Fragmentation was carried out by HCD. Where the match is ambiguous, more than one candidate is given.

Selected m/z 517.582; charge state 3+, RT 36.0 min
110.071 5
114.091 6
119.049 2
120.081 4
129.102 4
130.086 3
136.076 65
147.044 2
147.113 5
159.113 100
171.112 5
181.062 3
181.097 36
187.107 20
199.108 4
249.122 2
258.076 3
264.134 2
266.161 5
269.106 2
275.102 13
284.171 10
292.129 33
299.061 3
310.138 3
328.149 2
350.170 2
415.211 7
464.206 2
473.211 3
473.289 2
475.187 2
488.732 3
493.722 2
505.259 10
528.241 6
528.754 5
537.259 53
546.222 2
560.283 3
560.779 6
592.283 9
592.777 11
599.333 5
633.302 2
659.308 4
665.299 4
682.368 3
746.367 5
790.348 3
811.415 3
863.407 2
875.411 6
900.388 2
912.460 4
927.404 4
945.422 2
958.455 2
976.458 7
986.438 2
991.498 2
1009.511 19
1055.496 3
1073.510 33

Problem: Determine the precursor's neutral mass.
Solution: Using (m/z − 1.00728) × 3, the mass is 1549.724 Da.

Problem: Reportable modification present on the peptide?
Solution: Yes, the peptide has oxidation on M8.

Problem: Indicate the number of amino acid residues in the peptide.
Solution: It contains 13 residues.

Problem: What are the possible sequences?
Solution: SVYQPTEM(+15.99)ALMHK, 99%

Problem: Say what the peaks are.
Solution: 147.113 is y1, 284.171 is y2, 415.211 is y3, 599.333 is y5, 746.367 is y6, 875.411 is y7, 976.458 is y8, 488.732 is y8(2+), 1073.510 is y9, 537.259 is y9(2+), 187.107 is b2, 350.170 is b3, 129.102 is y1-H2O, 130.086 is y1-NH3, 266.161 is y2-H2O, 682.368 is y6-CH4SO, 811.415 is y7-CH4SO, 912.460 is y8-CH4SO, 958.455 is y8-H2O, 1009.511 is y9-CH4SO, 1055.496 is y9-H2O, 505.259 is y9-CH4SO(2+), 592.283 is y10-H2O(2+), 592.777 is y10-NH3(2+), 659.308 is b6-NH3, 159.113 is a2, 171.112 is int(PT-CO), 181.097 is int(PT-H2O), 199.108 is int(PT), 264.134 is int(YQ-CO), 269.106 is int(MH), 292.129 is int(YQ), 310.138 is int(PTE-H2O), 328.149 is int(PTE), 475.187 is int(PTEM(+15.99)), 546.222 is int(PTEM(+15.99)A), 110.071 is Imm-H, 136.076 is Imm-Y

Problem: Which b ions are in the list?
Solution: b2 and b3.

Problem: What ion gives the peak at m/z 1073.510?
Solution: The ion y9 accounts for m/z 1073.510: the last 9 residues (PTEMALMHK), charge 1+.

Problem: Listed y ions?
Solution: y1, y2, y3, y5, y6, y7, y8 and y9.